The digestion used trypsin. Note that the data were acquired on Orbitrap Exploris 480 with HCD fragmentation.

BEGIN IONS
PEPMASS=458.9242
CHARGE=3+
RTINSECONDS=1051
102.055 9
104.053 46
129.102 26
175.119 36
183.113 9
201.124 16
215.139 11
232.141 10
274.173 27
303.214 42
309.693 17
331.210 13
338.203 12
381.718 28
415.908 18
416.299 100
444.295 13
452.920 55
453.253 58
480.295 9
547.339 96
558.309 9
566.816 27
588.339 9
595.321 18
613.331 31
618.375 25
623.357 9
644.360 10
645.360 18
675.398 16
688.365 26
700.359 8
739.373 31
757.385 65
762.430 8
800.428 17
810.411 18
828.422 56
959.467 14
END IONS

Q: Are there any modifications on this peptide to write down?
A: No.

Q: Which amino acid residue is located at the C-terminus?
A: R, that is, arginine.

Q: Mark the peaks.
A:
175.119	y1
303.214	y2
416.299	y3
547.339	y4
274.173	y4++
618.375	y5
309.693	y5++
675.398	y6
338.203	y6++
762.430	y7
381.718	y7++
566.816	y10++
623.357	y11++
415.908	y11+++
613.331	b5
700.359	b6
757.385	b7
828.422	b8
959.467	b9
558.309	y10-NH3++
480.295	b4-H2O
595.321	b5-H2O
739.373	b7-H2O
810.411	b8-H2O
102.055	a1
215.139	a2
800.428	a8
452.920	p-H2O+++
104.053	imm M
453.253	p-H2O+++ iso1

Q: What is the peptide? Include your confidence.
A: EIRVDSGAMLKR (prob. 0.99)